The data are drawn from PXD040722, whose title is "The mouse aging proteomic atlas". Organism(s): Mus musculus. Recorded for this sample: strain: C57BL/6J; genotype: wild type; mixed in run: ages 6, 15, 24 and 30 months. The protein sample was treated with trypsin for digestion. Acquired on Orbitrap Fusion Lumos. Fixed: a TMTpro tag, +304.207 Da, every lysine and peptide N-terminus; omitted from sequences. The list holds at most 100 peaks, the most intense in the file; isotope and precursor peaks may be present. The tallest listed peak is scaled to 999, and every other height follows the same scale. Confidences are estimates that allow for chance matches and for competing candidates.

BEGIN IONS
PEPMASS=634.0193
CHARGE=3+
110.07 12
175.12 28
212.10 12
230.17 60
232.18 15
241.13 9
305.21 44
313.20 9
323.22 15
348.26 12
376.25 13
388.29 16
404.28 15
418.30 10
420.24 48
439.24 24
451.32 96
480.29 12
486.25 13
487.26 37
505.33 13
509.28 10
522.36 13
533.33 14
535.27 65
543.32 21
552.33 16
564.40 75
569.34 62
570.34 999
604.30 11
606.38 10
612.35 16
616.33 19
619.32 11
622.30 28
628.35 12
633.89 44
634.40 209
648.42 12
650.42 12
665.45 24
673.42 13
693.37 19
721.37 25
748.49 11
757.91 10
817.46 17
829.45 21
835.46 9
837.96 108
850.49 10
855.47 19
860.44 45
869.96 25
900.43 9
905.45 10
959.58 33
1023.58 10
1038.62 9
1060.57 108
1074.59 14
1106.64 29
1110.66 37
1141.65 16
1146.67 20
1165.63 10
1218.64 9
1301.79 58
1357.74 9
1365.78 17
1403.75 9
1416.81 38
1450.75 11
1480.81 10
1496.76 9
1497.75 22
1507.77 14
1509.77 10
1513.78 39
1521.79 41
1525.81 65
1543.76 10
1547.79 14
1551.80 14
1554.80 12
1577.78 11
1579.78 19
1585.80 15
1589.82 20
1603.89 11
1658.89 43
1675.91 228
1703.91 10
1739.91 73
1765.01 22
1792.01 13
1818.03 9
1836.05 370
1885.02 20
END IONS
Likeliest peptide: DDSVRPNM[Oxidation]TLK 90%
Mods: oxidation on M8
Molecular formula: C68[13C]14H140N18[15N]4O26S
Calculated mass: 1899.0381 Da
Mass error: -1.1 ppm
Backbone bonds with an ion: 8 of 10
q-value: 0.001
Source protein: Intermembrane lipid transfer protein VPS13C (Vps13c, Q8BX70)
Residues: 2091-2101
Protein's organism: Mus musculus
Measured neutral mass: 1899.036 Da
Residues the ladder does not order: P6-M8
Fragment annotation:
451.32	y1
564.40	y2
665.45	y3
1023.58	y6
1365.78	y9
1480.81	y10
420.24	b1
535.27	b2
622.30	b3
721.37	b4
439.24	b5++
648.42	y3-NH3
748.49	y4-CH4SO
959.58	y6-CH4SO
1301.79	y9-CH4SO
1416.81	y10-CH4SO
860.44	b5-NH3
693.37	a4
628.35	precursor-NH3+++
305.21	whole tag